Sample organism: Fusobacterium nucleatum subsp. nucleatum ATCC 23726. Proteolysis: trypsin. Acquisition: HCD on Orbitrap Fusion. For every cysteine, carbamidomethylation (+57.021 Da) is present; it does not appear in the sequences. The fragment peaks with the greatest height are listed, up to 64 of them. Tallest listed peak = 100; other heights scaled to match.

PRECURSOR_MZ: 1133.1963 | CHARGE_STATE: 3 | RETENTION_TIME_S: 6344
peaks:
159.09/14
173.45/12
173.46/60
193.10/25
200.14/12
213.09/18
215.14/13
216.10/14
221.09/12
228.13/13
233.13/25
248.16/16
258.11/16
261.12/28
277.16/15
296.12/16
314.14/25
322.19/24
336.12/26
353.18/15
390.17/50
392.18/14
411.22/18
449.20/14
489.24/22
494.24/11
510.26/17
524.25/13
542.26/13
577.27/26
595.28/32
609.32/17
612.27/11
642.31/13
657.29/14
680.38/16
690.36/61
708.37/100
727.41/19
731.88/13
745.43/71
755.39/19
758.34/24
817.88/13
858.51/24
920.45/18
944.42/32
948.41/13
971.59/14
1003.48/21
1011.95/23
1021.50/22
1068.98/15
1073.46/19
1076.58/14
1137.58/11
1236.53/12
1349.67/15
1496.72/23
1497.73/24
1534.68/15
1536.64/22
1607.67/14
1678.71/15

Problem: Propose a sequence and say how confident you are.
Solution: ALHGDTIPDTLTNLADAAAGENYEWTDMYTK (0.90)

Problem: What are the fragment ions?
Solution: imm W = 159.09 | internal NL-CO = 200.14 | internal PD = 213.09 | internal TI = 215.14 | internal TN = 216.10 | internal NL = 228.13 | y2 = 248.16 | internal ADA = 258.11 | internal PDT-H2O = 296.12 | internal PDT = 314.14 | b3 = 322.19 | y3 = 411.22 | b5 = 494.24 | y4 = 542.26 | b6-H2O = 577.27 | b6 = 595.28 | b12-H2O²⁺ = 609.32 | internal PDTLTN = 642.31 | y5 = 657.29 | a7 = 680.38 | b7-H2O = 690.36 | b7 = 708.37 | b14²⁺ = 731.88 | y6 = 758.34 | b9 = 920.45 | y7 = 944.42 | b10 = 1021.50 | y8 = 1073.46 | y9 = 1236.53 | b13 = 1349.67 | y12 = 1536.64 | y13 = 1607.67 | y14 = 1678.71

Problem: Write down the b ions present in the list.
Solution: b3, b5, b6, b7, b9, b10, b13 and b14.

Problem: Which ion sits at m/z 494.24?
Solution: m/z 494.24 represents b5, namely the first 5 residues (ALHGD), charge 1+.

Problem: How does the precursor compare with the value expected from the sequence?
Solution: A theoretical m/z of 1133.1891 puts the error at +6.3 ppm.

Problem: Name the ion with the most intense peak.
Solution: The ion b7 accounts for m/z 708.37: the first 7 residues (ALHGDTI), charge 1+.